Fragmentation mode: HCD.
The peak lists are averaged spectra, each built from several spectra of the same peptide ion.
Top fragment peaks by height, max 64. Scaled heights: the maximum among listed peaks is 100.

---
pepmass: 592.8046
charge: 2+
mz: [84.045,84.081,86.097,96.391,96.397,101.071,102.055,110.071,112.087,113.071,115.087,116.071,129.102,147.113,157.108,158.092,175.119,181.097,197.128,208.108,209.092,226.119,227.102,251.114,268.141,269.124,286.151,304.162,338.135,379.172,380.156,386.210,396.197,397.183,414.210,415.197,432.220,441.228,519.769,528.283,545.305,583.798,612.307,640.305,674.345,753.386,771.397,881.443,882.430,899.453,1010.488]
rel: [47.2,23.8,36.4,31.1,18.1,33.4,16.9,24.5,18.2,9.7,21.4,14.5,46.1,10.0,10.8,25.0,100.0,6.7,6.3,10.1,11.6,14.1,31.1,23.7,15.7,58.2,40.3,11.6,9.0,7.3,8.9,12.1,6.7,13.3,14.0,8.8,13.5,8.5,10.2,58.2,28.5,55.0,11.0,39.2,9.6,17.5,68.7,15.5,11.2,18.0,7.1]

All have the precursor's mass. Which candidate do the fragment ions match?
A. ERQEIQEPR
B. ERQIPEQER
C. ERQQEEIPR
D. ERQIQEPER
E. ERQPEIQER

Answer E: ERQPEIQER. Matching b and y ions: 8 for A, 13 for B, 8 for C, 11 for D and 15 for E.

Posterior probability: 0.99
Matched peaks: immonium E-H2O at 84.05, immonium L/I at 86.10, immonium Q at 101.07, a1+ at 102.06, immonium R-NH3 at 112.09, y1-H2O+ at 157.11, y1-NH3+ at 158.09, y1+ at 175.12, internal PE-H2O at 209.09, internal QP at 226.12, internal PE at 227.10, b2-H2O+ at 268.14, b2-NH3+ at 269.12, b2+ at 286.15, y2+ at 304.16, b3-H2O+ at 396.20, b3-NH3+ at 397.18, b3+ at 414.21, y3-NH3+ at 415.20, y3+ at 432.22, b7++ at 441.23, y8-NH3++ at 519.77, y8++ at 528.28, y4+ at 545.31, prec-H2O++ at 583.80, a5+ at 612.31, b5+ at 640.31, y5+ at 674.35, b6+ at 753.39, y6+ at 771.40, b7+ at 881.44, y7-NH3+ at 882.43, y7+ at 899.45, b8+ at 1010.49